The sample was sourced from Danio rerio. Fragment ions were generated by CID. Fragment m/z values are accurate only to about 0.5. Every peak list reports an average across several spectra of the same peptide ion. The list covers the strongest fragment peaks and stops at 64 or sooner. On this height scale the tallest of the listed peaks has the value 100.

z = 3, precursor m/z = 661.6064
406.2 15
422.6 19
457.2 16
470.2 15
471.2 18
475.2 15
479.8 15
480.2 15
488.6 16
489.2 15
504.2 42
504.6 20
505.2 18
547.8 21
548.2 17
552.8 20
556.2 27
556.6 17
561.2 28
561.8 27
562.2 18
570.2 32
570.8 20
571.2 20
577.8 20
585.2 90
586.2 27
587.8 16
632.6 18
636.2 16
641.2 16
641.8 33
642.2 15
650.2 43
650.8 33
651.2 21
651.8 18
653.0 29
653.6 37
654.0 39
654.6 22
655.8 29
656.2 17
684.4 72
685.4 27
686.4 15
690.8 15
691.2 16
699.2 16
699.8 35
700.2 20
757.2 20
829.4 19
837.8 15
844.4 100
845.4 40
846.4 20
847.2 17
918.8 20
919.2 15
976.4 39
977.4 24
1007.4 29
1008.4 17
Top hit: FTAHEDQFYC(cam)VDC(cam)YK
Match probability: 0.99
Close rivals: none close
Calculated monoisotopic mass: 1981.7975 Da
Explained intensity: 42%
Backbone bonds with an ion: 8 of 14
Fragment assignments:
* 844.4 = y6
* 585.2 = y4
* 684.4 = y5
* 650.2 = b10^2
* 504.2 = y7^2
* 845.4 = y6 M+1
* 976.4 = b8
* 641.8 = y9^2
* 570.2 = b9^2
* 1007.4 = y7
* 685.4 = y5 M+1
* 977.4 = b8 M+1
* 918.8 = b14^2 or y14^2
* 577.8 = y8^2
* 829.4 = b7
* 1008.4 = y7 M+1
* 457.2 = b4
* 470.2 = y3